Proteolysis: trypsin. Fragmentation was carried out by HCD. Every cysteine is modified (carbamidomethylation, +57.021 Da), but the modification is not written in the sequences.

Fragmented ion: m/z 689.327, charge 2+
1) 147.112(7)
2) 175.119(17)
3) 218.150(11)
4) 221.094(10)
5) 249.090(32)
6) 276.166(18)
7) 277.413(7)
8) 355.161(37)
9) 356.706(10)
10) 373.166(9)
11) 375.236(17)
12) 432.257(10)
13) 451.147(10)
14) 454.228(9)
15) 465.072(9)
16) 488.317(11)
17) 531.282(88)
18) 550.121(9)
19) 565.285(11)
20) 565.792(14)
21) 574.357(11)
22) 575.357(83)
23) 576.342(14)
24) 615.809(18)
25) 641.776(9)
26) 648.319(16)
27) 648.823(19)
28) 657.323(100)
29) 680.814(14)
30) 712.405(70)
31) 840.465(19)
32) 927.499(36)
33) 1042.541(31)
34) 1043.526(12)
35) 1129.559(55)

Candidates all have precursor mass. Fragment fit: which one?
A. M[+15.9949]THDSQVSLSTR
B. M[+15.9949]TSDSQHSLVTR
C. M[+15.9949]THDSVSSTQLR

Answer: B
b and y ions with a match: 6 for A, 15 for B and 5 for C.

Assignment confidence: near certain, 99%
Ions assigned: y1 = 175.119; a2 = 221.094; b2 = 249.090; y2 = 276.166; y6++ = 356.706; y3 = 375.236; b4 = 451.147; y4 = 488.317; y10++ = 565.285; y5 = 575.357; y11++ = 615.809; precursor-CH4SO++ = 657.323; precursor-NH3++ = 680.814; y6 = 712.405; y7 = 840.465; y8 = 927.499; y9 = 1042.541; y10 = 1129.559